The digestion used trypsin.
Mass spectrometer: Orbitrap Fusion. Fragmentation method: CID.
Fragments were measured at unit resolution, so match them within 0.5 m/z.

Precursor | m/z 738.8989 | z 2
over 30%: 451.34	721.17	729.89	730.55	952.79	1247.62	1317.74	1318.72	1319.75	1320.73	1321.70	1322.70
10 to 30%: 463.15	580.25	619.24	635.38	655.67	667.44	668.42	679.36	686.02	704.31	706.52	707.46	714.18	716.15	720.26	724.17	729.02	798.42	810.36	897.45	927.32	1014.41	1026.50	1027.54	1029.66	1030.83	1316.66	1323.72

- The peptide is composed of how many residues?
  8 residues.

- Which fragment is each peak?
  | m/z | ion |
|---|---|
| 451.34 | y1 +K[+304.2071] |
| 580.25 | y2 +E |
| 667.44 | y3 +S |
| 798.42 | y4 +M |
| 1014.41 | y6 +SE |
| 679.36 | b4 |
| 810.36 | b5 +M |
| 897.45 | b6 +S |
| 1026.50 | b7 +E |
| 729.89 | parent-H2O²⁺ |
| 668.42 | y3 iso1 |
| 1027.54 | b7 iso1 |

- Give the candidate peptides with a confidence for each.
  [+304.2071]-GTSEMSEK[+304.2071] (confidence 99%)

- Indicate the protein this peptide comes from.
  DNA mismatch repair protein Mlh1 (MLH1, P40692), residues 454 to 461.

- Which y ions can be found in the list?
  y1, y2, y3, y4 and y6.

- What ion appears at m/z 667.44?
  m/z 667.44 is due to y3, that is, the last 3 residues (SEK), charge 1+.

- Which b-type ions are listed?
  b4, b5, b6 and b7.